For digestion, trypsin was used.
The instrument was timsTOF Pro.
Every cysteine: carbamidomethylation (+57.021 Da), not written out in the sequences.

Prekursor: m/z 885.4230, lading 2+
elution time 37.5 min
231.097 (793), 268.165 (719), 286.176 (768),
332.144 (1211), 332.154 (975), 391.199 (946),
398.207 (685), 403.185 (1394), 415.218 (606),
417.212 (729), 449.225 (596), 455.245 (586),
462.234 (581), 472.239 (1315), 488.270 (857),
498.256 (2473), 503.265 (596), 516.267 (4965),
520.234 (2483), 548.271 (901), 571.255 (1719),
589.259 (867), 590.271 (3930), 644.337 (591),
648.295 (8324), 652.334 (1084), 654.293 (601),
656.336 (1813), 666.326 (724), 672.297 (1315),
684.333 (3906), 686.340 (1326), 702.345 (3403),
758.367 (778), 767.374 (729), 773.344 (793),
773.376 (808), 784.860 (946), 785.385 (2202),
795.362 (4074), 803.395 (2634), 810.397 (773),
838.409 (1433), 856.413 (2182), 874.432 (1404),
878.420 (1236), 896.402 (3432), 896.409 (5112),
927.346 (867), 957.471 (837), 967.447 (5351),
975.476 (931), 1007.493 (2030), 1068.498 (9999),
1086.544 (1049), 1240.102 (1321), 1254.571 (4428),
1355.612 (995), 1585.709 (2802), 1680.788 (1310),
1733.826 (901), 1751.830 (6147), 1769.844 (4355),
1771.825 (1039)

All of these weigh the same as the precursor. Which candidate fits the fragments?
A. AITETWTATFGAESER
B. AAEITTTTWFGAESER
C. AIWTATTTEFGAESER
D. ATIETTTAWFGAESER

A, which is AITETWTATFGAESER. Counting the matched b and y ions gives 16 for A, 5 for B, 7 for C and 10 for D.

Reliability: very high, 99%
Interpreted peaks:
ion	m/z
y4	520.234
y6 +GA	648.295
y7 +F	795.362
y8 +T	896.409
y9 +A	967.447
y10 +T	1068.498
y11 +W	1254.571
y12 +T	1355.612
y14 +TE	1585.709
b3 +AIT	286.176
b4 +E	415.218
b5 +T	516.267
b6 +W	702.345
b7 +T	803.395
b8 +A	874.432
b9 +T	975.476
y15-H2O	1680.788
b3-H2O	268.165
b5-H2O	498.256
b6-H2O	684.333
b7-H2O	785.385
b8-H2O	856.413
b9-H2O	957.471
a5	488.270
internal TE	231.097
internal TET	332.144